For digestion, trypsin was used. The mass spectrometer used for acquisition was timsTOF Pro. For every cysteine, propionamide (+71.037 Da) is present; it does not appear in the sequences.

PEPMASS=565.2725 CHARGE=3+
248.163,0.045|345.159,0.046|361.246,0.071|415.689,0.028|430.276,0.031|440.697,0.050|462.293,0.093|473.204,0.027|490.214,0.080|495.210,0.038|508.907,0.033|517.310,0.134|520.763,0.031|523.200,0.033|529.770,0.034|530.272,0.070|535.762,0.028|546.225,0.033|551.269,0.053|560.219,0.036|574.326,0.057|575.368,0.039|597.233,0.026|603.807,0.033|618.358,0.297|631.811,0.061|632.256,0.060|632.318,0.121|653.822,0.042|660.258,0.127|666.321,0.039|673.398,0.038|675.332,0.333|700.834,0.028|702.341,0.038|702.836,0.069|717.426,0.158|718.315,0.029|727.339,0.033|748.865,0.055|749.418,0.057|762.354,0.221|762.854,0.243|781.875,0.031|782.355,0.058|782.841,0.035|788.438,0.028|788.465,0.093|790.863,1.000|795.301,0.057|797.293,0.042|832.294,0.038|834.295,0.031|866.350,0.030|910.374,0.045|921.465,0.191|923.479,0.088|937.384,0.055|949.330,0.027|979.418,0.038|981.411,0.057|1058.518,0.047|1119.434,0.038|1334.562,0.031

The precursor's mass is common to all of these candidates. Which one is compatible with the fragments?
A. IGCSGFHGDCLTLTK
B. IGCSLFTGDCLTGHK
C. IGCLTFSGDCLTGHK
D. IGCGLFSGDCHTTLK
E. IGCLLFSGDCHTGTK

Candidate A, IGCSGFHGDCLTLTK. Match counts for b and y ions: 17 for A, 5 for B, 4 for C, 6 for D and 5 for E.

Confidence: 0.99
Matched peaks: y14^2 at 790.863; y12^2 at 675.332; y13^2 isotope at 762.854; y13^2 at 762.354; y8 at 921.465; y4 at 462.293; y3 at 361.246; y11^2 at 631.811; y14-17^2 at 782.355; y6 at 749.418; y9 at 1058.518; b3 at 345.159; y2 at 248.163; y12-18^2 at 666.321; y5 at 575.368; b10 at 1119.434; b10^2 at 560.219; y9^2 at 529.770; y9-18^2 at 520.763; b8^2 at 415.689; b9^2 at 473.204